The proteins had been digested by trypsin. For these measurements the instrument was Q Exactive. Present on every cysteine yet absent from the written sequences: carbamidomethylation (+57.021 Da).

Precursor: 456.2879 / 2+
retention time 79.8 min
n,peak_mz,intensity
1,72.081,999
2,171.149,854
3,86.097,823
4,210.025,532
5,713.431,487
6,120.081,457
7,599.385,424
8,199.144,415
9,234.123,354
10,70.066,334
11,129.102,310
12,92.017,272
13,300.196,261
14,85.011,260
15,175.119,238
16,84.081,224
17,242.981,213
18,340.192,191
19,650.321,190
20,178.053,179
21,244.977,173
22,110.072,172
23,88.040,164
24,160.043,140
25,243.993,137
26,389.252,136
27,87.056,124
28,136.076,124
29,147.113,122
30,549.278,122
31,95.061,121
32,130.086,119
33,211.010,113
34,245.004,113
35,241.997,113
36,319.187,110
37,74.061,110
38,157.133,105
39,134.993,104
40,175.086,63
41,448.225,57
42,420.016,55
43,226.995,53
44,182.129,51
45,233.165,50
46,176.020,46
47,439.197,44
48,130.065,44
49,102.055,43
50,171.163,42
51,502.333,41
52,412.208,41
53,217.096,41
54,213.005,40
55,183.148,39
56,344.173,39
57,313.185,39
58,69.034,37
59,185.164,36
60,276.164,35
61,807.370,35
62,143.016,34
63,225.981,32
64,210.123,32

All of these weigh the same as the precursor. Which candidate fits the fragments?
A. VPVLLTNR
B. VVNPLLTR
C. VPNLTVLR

(B)
b and y ions that find a matching peak: 1 for A, 9 for B and 1 for C.

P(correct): 0.99
Peak assignments: 72.081 [imm V]; 171.149 [a2]; 86.097 [imm L/I]; 713.431 [y6]; 599.385 [y5]; 199.144 [b2]; 70.066 [imm P]; 300.196 [y5^2+]; 175.119 [y1]; 389.252 [y3]; 87.056 [imm N]; 74.061 [imm T]; 502.333 [y4]; 313.185 [b3]; 276.164 [y2]